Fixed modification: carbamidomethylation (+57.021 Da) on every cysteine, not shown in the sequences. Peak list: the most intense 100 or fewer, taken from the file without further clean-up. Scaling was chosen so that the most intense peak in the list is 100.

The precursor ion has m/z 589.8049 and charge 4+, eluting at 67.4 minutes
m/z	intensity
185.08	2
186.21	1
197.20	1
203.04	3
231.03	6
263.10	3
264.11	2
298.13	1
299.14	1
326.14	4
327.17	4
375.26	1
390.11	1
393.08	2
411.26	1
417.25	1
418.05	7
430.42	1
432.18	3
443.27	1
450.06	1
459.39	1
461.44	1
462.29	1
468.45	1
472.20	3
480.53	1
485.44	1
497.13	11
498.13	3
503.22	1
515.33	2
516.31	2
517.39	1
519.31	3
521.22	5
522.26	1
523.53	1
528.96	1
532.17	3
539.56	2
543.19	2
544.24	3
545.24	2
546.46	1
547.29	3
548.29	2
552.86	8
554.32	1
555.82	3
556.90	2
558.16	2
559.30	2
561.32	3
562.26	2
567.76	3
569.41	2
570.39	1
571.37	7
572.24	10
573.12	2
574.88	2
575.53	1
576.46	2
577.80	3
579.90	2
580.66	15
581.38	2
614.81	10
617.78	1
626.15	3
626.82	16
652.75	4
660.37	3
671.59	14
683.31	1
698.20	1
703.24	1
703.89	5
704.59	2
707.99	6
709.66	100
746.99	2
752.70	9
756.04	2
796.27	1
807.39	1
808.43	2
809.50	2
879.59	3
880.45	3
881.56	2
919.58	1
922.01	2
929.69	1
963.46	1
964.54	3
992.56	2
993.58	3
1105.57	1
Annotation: {"203.04": "a(2)", "231.03": "b(2)", "432.18": "y(4)", "497.13": "b(5)-H2O", "515.33": "b(5)", "552.86": "y(15)^3+", "572.24": "b(6)", "573.12": "b(6) isotope", "577.80": "y(11)^2+", "614.81": "y(17)^3+", "626.82": "y(12)^2+", "671.59": "y(19)^3+", "707.99": "y(13)^2+", "709.66": "y(20)^3+", "752.70": "y(21)^3+"}
Match: TENGLGEIKYPLAADTNHAVSR (99%)
Modified residues: none | Precursor error: +3.6 ppm | Bond coverage: 10 of 21 | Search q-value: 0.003 | Protein match: Alkyl hydroperoxide reductase subunit AhpC (HNR31_000931, A0A7W0BX40) | Organism: Thermaerobacillus caldiproteolyticus | Measured neutral mass: 2355.190 Da

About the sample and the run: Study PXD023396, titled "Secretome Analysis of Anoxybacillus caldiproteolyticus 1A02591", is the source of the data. Derived from Thermaerobacillus caldiproteolyticus. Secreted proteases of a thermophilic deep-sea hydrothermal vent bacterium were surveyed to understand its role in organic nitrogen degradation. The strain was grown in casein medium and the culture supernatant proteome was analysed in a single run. The peptides come from proteins digested with trypsin. The instrument was LTQ Orbitrap Elite, and the fragmentation method was CID. MS2 resolution: low (0.5 m/z tolerance).